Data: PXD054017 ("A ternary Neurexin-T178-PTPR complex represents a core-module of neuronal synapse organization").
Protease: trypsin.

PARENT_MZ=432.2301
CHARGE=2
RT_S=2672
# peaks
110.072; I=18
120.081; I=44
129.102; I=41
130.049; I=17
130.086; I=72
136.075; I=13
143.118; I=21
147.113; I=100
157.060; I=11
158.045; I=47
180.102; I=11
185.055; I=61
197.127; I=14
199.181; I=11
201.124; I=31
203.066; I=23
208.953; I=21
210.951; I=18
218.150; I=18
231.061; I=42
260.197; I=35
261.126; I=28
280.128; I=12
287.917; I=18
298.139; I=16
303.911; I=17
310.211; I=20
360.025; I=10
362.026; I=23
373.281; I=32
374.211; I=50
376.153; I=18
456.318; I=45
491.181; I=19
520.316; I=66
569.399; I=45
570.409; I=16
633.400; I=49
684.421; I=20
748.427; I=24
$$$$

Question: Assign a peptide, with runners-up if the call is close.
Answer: N(+0.98)DIM(+15.99)LIK [high]

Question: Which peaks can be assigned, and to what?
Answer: 129.102 [y1-H2O], 130.086 [y1-NH3], 147.113 [y1], 203.066 [a2], 231.061 [b2], 260.197 [y2], 373.281 [y3], 374.211 [internal IM(+15.99)L], 376.153 [internal DIM(+15.99)], 456.318 [y4-CH4SO], 491.181 [b4], 520.316 [y4], 569.399 [y5-CH4SO], 633.400 [y5], 748.427 [y6]

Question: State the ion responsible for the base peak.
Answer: mz=147.113; ion=y1; description=the last residue (K), charge 1+